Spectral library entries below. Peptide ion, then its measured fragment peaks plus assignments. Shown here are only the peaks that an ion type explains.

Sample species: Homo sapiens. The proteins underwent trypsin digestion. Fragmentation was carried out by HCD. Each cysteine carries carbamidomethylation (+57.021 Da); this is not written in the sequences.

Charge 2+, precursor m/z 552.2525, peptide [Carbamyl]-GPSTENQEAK
m_z:102.055 | rel:179 | ion:imm. E
m_z:129.103 | rel:197 | ion:y_1-H2O
m_z:130.086 | rel:140 | ion:y_1-NH3
m_z:147.113 | rel:261 | ion:y_1
m_z:198.087 | rel:159 | ion:b_2
m_z:218.150 | rel:318 | ion:y_2
m_z:257.124 | rel:115 | ion:a_3
m_z:267.109 | rel:115 | ion:b_3-H2O
m_z:285.120 | rel:94 | ion:b_3
m_z:329.181 | rel:77 | ion:y_3-H2O
m_z:444.706 | rel:105 | ion:y_8-H2O(2+)
m_z:493.233 | rel:85 | ion:y_9-H2O(2+)
m_z:502.239 | rel:1000 | ion:y_9(2+)
m_z:589.295 | rel:252 | ion:y_5
m_z:718.337 | rel:423 | ion:y_6
m_z:819.384 | rel:617 | ion:y_7
m_z:906.417 | rel:710 | ion:y_8
Chance of being right: 99%

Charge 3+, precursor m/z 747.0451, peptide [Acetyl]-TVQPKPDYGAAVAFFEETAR
m_z:120.082 | rel:217 | ion:imm. F
m_z:143.119 | rel:52 | ion:internal AV-CO
m_z:171.114 | rel:65 | ion:internal AV
m_z:175.120 | rel:133 | ion:y_1
m_z:191.119 | rel:69 | ion:internal AF-CO
m_z:215.140 | rel:58 | ion:a_2
m_z:219.114 | rel:46 | ion:internal AF
m_z:225.124 | rel:161 | ion:b_2-H2O
m_z:226.156 | rel:130 | ion:internal PK
m_z:246.157 | rel:50 | ion:y_2
m_z:277.119 | rel:44 | ion:internal FE
m_z:347.205 | rel:135 | ion:y_3
m_z:353.183 | rel:116 | ion:b_3-H2O
m_z:476.249 | rel:248 | ion:y_4
m_z:505.754 | rel:79 | ion:b_9-H2O(2+)
m_z:541.273 | rel:164 | ion:b_10-H2O(2+)
m_z:550.282 | rel:75 | ion:b_10(2+)
m_z:576.793 | rel:144 | ion:b_11-H2O(2+)
m_z:605.292 | rel:378 | ion:y_5
m_z:658.323 | rel:74 | ion:internal PKPDYG
m_z:752.361 | rel:696 | ion:y_6
m_z:881.417 | rel:49 | ion:y_7-H2O
m_z:899.432 | rel:880 | ion:y_7
m_z:970.469 | rel:1000 | ion:y_8
m_z:1010.491 | rel:139 | ion:b_9-H2O
m_z:1069.537 | rel:224 | ion:y_9
m_z:1081.540 | rel:78 | ion:b_10-H2O
m_z:1099.557 | rel:111 | ion:b_10
m_z:1140.573 | rel:77 | ion:y_10
m_z:1152.574 | rel:135 | ion:b_11-H2O
Chance of being right: 95%

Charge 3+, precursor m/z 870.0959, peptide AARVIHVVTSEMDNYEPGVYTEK
m_z:102.055 | rel:64 | ion:imm. E
m_z:104.053 | rel:63 | ion:imm. M
m_z:110.072 | rel:228 | ion:imm. H
m_z:129.102 | rel:298 | ion:y_1-H2O
m_z:130.086 | rel:176 | ion:y_1-NH3
m_z:136.076 | rel:464 | ion:imm. Y
m_z:147.113 | rel:275 | ion:y_1
m_z:217.082 | rel:84 | ion:internal SE
m_z:250.119 | rel:293 | ion:internal NY-CO
m_z:254.150 | rel:64 | ion:internal PGV
m_z:278.114 | rel:158 | ion:internal NY
m_z:324.700 | rel:522 | ion:b_6(2+)
m_z:374.234 | rel:778 | ion:b_7(2+)
m_z:377.203 | rel:88 | ion:y_3
m_z:423.768 | rel:341 | ion:b_8(2+)
m_z:465.288 | rel:193 | ion:b_9-H2O(2+)
m_z:474.293 | rel:164 | ion:b_9(2+)
m_z:508.803 | rel:77 | ion:b_10-H2O(2+)
m_z:511.334 | rel:197 | ion:b_5
m_z:517.809 | rel:74 | ion:b_10(2+)
m_z:540.262 | rel:274 | ion:y_4
m_z:573.328 | rel:320 | ion:b_11-H2O(2+)
m_z:582.332 | rel:436 | ion:b_11(2+)
m_z:648.398 | rel:479 | ion:b_6
m_z:705.362 | rel:353 | ion:b_13(2+)
m_z:719.462 | rel:69 | ion:a_7
m_z:747.459 | rel:302 | ion:b_7
m_z:762.387 | rel:288 | ion:b_14(2+)
m_z:762.887 | rel:299 | ion:b_14(2+)+i
m_z:793.408 | rel:1000 | ion:y_7
m_z:843.902 | rel:205 | ion:b_15(2+)
m_z:846.528 | rel:354 | ion:b_8
m_z:864.417 | rel:186 | ion:parent-NH3(3+)
m_z:899.924 | rel:65 | ion:b_16-NH3(2+)
m_z:904.436 | rel:146 | ion:y_8-H2O
m_z:908.434 | rel:181 | ion:b_16(2+)
m_z:922.445 | rel:223 | ion:y_8
m_z:947.570 | rel:80 | ion:b_9
m_z:1085.510 | rel:82 | ion:y_9
m_z:1314.568 | rel:162 | ion:y_11
m_z:1574.650 | rel:80 | ion:y_13
Chance of being right: 99%